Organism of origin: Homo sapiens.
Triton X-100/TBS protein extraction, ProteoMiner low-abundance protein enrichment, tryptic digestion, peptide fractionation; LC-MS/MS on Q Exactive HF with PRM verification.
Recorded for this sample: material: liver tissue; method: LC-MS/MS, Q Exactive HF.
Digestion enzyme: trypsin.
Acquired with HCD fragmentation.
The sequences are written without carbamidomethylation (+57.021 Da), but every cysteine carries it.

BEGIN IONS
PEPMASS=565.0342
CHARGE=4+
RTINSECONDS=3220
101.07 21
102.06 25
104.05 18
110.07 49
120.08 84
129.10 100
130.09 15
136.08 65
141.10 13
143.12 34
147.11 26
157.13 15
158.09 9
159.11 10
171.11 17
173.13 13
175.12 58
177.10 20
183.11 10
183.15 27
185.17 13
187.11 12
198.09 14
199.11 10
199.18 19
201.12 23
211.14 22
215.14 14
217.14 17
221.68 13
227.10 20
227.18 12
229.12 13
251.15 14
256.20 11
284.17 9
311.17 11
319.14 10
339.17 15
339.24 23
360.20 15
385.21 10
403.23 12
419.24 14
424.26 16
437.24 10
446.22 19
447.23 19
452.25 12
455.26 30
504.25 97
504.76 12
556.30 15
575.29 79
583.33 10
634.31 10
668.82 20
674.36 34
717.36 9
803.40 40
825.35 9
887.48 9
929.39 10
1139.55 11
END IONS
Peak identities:
mz,ion
175.12,y1 +R
360.20,y4 +GGA
447.23,y5 +S
504.25,y6 +G
575.29,y7 +A
674.36,y8 +V
803.40,y9 +E
211.14,b2 +PL
339.24,b3 +K
504.76,b9++
1139.55,b10 +M
634.31,b11++ +Q
158.09,y1-NH3
668.82,b12-H2O++
183.15,a2
101.07,immonium Q
102.06,immonium E
104.05,immonium M
Peptide call: PLKPPCDLSMQSVEVAGSGGAR isolated at M+1 (90%)
Modified residues: only the fixed ones
Elemental formula: C94H158N28O32S2
Matched intensity: 37%
Backbone bonds with an ion: 12 of 21
Species: Homo sapiens
Observed mass: 2256.108 Da (M+1 peak)
Stretches of unproven order: P1-L2, P4-S9, S12-V13, G19-A21